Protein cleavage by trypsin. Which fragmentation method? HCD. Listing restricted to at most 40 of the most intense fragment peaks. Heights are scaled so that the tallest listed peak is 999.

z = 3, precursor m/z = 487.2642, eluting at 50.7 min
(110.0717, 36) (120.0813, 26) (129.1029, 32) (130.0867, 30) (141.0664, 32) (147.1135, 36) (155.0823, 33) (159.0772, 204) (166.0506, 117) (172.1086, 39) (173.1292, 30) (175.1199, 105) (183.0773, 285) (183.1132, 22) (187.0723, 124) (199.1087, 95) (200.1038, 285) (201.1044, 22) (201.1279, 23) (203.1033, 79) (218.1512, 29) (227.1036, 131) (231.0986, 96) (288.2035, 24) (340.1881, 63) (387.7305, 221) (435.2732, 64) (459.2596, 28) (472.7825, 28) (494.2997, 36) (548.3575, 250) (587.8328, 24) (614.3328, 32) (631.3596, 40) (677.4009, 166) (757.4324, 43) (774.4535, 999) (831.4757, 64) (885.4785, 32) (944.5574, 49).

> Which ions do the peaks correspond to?
147.11 y1 +K, 218.15 y2 +A, 494.30 y4 +YL, 631.36 y5 +H, 831.48 y7 +SL, 944.56 y8 +L, 472.78 y8++, 587.83 y10++ +TE, 187.07 b2 +DA, 129.10 y1-H2O, 130.09 y1-NH3, 614.33 y5-NH3, 159.08 a2, 110.07 Imm-H

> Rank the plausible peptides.
DAVTELSLHYLAK (confidence 99%)

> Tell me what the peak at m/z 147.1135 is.
The peak at m/z 147.1135 belongs to y1, i.e. the last residue (K), charge 1+.

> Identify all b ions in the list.
b2.